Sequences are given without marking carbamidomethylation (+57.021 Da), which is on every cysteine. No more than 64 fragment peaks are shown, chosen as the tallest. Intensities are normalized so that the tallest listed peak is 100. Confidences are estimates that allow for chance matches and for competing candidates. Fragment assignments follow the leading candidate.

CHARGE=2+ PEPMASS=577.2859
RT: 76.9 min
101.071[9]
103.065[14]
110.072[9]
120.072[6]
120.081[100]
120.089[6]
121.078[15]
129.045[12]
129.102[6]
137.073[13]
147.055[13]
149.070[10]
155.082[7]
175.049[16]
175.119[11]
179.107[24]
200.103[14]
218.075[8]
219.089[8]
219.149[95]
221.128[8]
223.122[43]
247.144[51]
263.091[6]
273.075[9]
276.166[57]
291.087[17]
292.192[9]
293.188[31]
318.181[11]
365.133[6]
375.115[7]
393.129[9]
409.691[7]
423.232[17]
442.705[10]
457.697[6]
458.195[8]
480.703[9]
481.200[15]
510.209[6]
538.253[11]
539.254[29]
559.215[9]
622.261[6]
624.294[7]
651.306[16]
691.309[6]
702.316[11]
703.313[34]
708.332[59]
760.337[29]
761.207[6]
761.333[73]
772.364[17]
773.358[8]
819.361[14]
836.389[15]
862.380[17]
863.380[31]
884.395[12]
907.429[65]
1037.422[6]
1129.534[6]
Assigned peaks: y(1) +R 175.12, y(2) +T 276.17, y(5) +PYD 651.31, y(6) +G 708.33, y(7) +Q 836.39, y(8) +A 907.43, b(2) +FV 247.14, b(3) +A 318.18, y(6)-NH3 691.31, y(7)-NH3 819.36, y(7)-H2O(2+) 409.69, a(2) 219.15, internal GP 155.08, internal AQ 200.10, immonium Q 101.07, immonium F 120.08
Ranking:
1. FVAQGPYDTR (99%)
PTMs: none | Elemental formula: C52H76N14O16 | Error: +0.8 ppm | Explained intensity: 44% | Bond coverage: 6 of 9 | Residues whose order the peaks leave open: F1-V2, P6-D8

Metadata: Species of origin: Physcomitrium patens. Experimental condition: material: protonema; treatment: high light; time: 1 h; mixed genotypes: wild type background (plastid roGFP2 sensor line) and gr1 knockout. The digest was prepared with trypsin. Spectra were recorded on Q Exactive using HCD fragmentation.